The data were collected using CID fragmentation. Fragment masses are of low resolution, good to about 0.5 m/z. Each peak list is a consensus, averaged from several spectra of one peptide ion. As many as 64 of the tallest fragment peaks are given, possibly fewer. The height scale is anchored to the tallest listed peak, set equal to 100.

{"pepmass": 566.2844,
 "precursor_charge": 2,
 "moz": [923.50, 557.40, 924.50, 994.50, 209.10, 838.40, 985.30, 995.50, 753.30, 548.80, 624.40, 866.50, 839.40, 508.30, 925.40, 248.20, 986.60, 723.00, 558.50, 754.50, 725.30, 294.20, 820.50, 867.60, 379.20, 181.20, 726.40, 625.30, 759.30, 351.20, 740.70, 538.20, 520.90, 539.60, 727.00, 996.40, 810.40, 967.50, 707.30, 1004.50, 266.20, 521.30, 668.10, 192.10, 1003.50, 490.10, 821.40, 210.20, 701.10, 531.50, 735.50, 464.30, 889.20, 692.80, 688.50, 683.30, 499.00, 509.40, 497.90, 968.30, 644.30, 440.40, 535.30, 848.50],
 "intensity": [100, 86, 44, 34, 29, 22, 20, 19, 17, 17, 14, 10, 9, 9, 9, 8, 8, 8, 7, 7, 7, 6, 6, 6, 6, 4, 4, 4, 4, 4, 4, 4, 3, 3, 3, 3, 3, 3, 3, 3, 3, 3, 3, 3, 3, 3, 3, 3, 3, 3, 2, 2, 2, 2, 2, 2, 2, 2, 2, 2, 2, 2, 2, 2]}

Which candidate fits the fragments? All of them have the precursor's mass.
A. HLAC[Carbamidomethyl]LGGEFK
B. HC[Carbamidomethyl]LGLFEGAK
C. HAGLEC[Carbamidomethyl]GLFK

C.

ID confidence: very strong, 99%
Matched peaks: 294.20: y2, 464.30: y4, 624.40: y5, 753.30: y6, 866.50: y7, 923.50: y8, 994.50: y9, 209.10: b2, 266.20: b3, 379.20: b4, 508.30: b5, 725.30: b7, 838.40: b8, 848.50: y7-H2O, 248.20: b3-H2O, 707.30: b7-H2O, 967.50: b9-H2O, 181.20: a2, 351.20: a4, 810.40: a8, 557.40: precursor-H2O²⁺, 509.40: b5 iso1, 625.30: y5 iso1, 726.40: b7 iso1, 839.40: b8 iso1, 867.60: y7 iso1, 924.50: y8 iso1, 995.50: y9 iso1